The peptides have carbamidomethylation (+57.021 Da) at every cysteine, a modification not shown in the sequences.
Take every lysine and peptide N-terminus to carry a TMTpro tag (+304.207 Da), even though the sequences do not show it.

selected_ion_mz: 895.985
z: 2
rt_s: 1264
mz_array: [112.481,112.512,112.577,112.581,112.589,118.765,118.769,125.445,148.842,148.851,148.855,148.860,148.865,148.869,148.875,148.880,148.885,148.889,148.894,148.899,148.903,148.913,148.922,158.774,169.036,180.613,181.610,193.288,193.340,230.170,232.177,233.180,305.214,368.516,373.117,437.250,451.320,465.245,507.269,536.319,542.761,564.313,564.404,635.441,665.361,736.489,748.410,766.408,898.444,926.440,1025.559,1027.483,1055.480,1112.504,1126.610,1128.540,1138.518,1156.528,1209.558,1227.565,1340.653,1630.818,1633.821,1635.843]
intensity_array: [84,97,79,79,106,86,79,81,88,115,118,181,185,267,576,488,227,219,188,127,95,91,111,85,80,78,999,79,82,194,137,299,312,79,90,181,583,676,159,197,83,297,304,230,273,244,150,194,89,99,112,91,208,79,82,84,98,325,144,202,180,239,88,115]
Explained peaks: y1 = 451.32 | y2 = 564.40 | y3 = 635.44 | y4 = 736.49 | y6 = 1025.56 | y7 = 1126.61 | b1 = 465.25 | b2 = 564.31 | b3 = 665.36 | b4 = 766.41 | b5 = 926.44 | b6 = 1055.48 | b7 = 1156.53 | b8 = 1227.57 | b9 = 1340.65 | b7-H2O = 1138.52 | b8-H2O = 1209.56 | a1 = 437.25 | a2 = 536.32 | a5 = 898.44 | a6 = 1027.48 | a7 = 1128.54 | whole tag = 305.21
Assignment: CVTTCETALK (prob. 0.99)
Modifications: only the fixed ones
Formula: C63[13C]14H133N15[15N]4O24S2
Theoretical neutral mass: 1789.9563 Da
Protein match: Bifunctional polynucleotide phosphatase/kinase (PNKP, Q96T60)
Residues: 405-414
Organism: Homo sapiens
Measured neutral mass: 1789.955 Da
Order not fixed by the main ion series: none

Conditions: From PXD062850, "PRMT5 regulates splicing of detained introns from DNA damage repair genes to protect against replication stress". organism=Homo sapiens. The sample: material: Merkel cell carcinoma cells. The peptides result from digestion with trypsin. Instrument: Orbitrap Eclipse (fragmentation by HCD).